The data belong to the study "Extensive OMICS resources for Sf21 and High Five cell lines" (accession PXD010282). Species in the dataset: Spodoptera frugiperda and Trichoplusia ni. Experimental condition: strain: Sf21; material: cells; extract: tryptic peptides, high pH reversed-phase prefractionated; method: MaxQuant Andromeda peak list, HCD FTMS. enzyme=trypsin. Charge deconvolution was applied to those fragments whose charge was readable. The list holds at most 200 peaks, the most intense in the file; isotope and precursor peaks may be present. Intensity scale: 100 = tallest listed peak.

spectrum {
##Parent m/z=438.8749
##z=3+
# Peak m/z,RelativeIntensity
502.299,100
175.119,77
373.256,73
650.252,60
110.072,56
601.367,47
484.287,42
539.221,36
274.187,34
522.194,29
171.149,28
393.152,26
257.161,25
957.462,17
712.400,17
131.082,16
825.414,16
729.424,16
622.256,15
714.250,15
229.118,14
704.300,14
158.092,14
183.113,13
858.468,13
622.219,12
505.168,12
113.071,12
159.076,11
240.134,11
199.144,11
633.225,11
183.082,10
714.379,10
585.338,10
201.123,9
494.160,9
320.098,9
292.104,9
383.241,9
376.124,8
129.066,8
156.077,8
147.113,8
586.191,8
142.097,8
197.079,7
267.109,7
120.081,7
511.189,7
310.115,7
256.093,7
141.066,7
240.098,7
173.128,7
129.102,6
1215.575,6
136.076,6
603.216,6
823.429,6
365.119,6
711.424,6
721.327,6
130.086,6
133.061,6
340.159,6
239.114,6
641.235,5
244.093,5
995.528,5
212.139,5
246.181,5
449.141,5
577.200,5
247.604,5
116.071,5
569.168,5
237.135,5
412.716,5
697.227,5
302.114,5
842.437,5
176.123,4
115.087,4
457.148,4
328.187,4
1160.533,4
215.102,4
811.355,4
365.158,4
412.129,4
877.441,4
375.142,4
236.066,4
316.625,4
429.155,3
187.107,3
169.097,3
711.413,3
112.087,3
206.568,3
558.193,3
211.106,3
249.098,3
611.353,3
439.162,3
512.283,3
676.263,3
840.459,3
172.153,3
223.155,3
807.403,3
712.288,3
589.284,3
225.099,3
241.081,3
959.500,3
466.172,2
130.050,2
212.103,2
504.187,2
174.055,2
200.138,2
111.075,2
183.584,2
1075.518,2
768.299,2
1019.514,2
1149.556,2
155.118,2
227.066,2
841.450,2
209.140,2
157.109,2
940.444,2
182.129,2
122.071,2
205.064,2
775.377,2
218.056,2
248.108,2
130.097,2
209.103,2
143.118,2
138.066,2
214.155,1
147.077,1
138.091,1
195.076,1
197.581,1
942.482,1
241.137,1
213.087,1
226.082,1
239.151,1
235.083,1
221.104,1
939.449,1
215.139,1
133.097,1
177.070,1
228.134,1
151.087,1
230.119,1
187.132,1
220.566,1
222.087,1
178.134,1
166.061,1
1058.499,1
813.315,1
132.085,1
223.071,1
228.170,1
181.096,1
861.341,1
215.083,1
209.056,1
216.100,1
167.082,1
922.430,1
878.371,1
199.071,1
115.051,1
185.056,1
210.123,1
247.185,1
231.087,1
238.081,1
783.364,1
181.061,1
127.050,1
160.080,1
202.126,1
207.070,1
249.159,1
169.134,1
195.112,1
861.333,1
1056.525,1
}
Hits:
#1 M(+15.99)GDHEQVEVVR (confidence 99%)
Theoretical neutral mass: 1313.6034 Da
Bond coverage: 9 of 10
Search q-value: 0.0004
Assigned peaks: 110.072 (imm(H)); 111.075 (imm(H) 13C); 112.087 (imm(R-NH3)); 141.066 (b2-CH4SO); 157.109 (y1-H2O); 158.092 (y1-NH3); 171.149 (internal-VV-CO); 172.153 (internal-VV-CO 13C); 175.119 (y1); 176.123 (y1 13C); 177.070 (a2); 187.132 (y3^2); 199.144 (internal-VV); 200.138 (internal-QV-CO); 201.123 (internal-VE-CO); 202.126 (internal-VE-CO 13C); 205.064 (b2); 211.106 (internal-VE-H2O); 228.134 (internal-QV); 229.118 (internal-VE); 230.119 (internal-VE 13C); 239.114 (internal-HE-CO); 249.098 (internal-HE-H2O); 256.093 (b3-CH4SO); 257.161 (y2-NH3); 267.109 (internal-HE); 274.187 (y2); 310.115 (internal-GDH); 328.187 (internal-VEV); 373.256 (y3); 393.152 (b4-CH4SO); 429.155 (a4); 457.148 (b4); 484.287 (y4-H2O); 502.299 (y4); 522.194 (b5-CH4SO); 558.193 (a5); 586.191 (b5); 601.367 (y5); 650.252 (b6-CH4SO); 697.227 (b6-NH3); 711.413 (y6-H2O); 712.400 (y6-NH3); 714.250 (b6); 729.424 (y6); 813.315 (b7); 840.459 (y7-H2O); 858.468 (y7); 995.528 (y8); 1149.556 (y10-H2O)